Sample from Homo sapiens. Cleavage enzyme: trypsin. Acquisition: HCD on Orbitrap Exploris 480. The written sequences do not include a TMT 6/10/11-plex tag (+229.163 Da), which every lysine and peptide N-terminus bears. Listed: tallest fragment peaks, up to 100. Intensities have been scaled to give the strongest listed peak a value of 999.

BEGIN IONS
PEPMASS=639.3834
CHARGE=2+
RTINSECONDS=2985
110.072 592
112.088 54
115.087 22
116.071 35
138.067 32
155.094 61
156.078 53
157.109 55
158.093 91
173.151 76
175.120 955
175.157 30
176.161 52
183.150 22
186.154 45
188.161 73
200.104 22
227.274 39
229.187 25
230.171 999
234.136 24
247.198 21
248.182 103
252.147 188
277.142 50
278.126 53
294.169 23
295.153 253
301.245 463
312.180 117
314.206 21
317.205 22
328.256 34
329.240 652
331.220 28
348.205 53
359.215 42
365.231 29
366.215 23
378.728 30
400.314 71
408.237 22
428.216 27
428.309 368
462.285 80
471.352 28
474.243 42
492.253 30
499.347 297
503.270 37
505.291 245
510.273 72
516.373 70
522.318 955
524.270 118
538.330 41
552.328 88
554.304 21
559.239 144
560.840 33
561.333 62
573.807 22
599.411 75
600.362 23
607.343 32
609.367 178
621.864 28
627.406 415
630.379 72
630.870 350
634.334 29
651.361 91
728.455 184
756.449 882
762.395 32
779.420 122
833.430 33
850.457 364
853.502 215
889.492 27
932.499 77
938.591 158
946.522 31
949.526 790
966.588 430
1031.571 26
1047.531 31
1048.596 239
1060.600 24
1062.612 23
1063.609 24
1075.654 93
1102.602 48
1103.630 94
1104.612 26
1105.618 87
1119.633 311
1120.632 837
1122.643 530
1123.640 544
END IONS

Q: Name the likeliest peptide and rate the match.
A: VVAQEPLHR
Confidence: 0.99

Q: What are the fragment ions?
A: 110.072 (imm. H); 112.088 (imm. R-NH3); 157.109 (y1-H2O); 158.093 (y1-NH3); 175.120 (y1); 200.104 (AQ internal); 230.171 (intact tag); 294.169 (y2-H2O); 295.153 (y2-NH3); 301.245 (a1); 312.180 (y2); 329.240 (b1); 348.205 (PLH internal); 400.314 (a2); 408.237 (y3-NH3); 428.216 (VAQE internal); 428.309 (b2); 471.352 (a3); 499.347 (b3); 505.291 (y4-NH3); 522.318 (y4); 552.328 (b8^2); 599.411 (a4); 627.406 (b4); 630.379 (prec-H2O^2); 630.870 (prec-NH3^2); 634.334 (y5-NH3); 651.361 (y5); 728.455 (a5); 756.449 (b5); 762.395 (y6-NH3); 779.420 (y6); 833.430 (y7-NH3); 850.457 (y7); 853.502 (b6); 932.499 (y8-NH3); 938.591 (a7); 949.526 (y8); 966.588 (b7)

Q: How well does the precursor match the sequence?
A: That is an error of +5.3 ppm, since the calculated m/z is 639.3800.